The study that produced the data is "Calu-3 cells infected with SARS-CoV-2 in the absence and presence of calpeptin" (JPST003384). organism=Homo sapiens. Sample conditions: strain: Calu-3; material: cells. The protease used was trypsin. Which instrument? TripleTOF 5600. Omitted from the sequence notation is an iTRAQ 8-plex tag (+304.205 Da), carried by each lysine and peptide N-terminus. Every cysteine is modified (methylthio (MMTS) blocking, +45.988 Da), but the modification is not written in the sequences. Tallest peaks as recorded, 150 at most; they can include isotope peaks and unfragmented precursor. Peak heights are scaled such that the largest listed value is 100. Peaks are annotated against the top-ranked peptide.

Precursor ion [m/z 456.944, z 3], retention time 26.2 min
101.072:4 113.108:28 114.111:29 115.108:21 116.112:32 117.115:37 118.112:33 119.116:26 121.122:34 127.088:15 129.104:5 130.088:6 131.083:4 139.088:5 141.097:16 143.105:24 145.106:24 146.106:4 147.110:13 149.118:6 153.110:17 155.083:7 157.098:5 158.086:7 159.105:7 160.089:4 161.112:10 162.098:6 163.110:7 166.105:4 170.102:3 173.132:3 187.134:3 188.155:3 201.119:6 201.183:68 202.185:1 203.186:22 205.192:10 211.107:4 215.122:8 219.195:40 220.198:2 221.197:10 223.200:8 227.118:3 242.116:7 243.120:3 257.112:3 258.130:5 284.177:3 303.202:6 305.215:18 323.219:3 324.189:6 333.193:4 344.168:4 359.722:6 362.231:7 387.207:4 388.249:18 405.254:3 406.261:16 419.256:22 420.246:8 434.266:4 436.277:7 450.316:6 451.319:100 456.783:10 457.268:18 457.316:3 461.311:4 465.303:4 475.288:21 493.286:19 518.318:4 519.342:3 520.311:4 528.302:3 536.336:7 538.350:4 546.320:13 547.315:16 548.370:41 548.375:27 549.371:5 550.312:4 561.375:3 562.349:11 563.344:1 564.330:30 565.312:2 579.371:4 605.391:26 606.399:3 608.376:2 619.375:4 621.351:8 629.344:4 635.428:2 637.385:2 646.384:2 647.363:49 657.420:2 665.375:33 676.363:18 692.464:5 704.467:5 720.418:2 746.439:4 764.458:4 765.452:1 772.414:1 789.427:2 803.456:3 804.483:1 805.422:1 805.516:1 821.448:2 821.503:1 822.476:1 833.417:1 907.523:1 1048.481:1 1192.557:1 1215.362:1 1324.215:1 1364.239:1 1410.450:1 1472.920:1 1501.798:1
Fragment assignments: y_1 +K (451.319), y_2 +P (548.370), y_3 +G (605.391), y_3++ (303.202), y_4 +V (704.467), y_5 +T (805.516), b_1 +T (406.261), b_2 +S (493.286), b_3 +A (564.330), b_4 +T (665.375), b_5 +V (764.458), b_2-H2O (475.288), b_3-H2O (546.320), b_4-H2O (647.363), b_5-H2O (746.439), b_6-H2O (803.456), a_2 (465.303), a_3 (536.336), a_4 (637.385), whole tag (305.215), reporter ion (113.108), reporter ion (114.111), reporter ion (115.108), reporter ion (116.112), reporter ion (117.115), reporter ion (118.112), reporter ion (119.116), reporter ion (121.122), y_2 M+1 (549.371), y_3 M+1 (606.399)
Assignment: TSATVGPK
ID confidence: 0.90
Modifications: only the fixed ones | Molecular formula: C46[13C]14H105N15[15N]2O18 | Theoretical neutral mass: 1367.8234 Da | Matched intensity: 48% | Bonds covered: 7 of 7 | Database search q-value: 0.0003 | Protein match: Histone H2AX (H2AX, P16104) | Protein positions: 121-128 | Measured neutral mass: 1367.810 Da